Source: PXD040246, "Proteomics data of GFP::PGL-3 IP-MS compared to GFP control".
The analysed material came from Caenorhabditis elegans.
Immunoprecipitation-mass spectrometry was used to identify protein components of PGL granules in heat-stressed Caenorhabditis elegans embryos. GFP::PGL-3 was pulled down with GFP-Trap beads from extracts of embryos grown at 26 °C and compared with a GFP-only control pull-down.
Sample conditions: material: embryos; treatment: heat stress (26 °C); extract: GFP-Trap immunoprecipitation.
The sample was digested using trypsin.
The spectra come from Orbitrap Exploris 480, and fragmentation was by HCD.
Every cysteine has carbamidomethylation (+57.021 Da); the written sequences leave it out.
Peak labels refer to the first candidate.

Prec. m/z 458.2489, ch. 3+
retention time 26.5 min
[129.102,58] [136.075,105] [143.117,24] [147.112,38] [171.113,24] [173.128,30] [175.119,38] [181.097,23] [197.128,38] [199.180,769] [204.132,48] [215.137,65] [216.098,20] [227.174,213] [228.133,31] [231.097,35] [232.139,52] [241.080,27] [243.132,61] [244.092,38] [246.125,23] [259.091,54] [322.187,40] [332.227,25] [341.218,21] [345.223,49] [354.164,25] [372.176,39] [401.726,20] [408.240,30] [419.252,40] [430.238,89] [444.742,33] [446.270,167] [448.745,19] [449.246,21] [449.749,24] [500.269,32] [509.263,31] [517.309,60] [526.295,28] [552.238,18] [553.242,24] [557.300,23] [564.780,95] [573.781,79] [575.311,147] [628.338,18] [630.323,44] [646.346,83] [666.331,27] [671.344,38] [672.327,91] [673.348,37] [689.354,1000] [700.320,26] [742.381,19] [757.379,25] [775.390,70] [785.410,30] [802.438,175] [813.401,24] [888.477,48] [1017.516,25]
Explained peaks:
- y1, 147.11
- y2, 204.13
- y3, 332.23
- y5, 517.31
- y6, 646.35
- y7, 775.39
- y8, 888.48
- y8^2+, 444.74
- y9, 1017.52
- y9^2+, 509.26
- y10^2+, 573.78
- y11^2+, 630.32
- b2, 227.17
- y1-18, 129.10
- y6-18, 628.34
- y7-18, 757.38
- y10-18^2+, 564.78
- a2, 199.18
- internal-LEE-18, 354.16
- internal-LEE, 372.18
Call: LLEELEEGQKGK
How sure: 0.99
Chemical formula: C59H101N15O22 | Theoretical neutral mass: 1371.7246 Da | Bond coverage: 10 of 11 | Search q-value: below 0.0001 | Organism: Caenorhabditis elegans | Order taken from the database: G8-Q9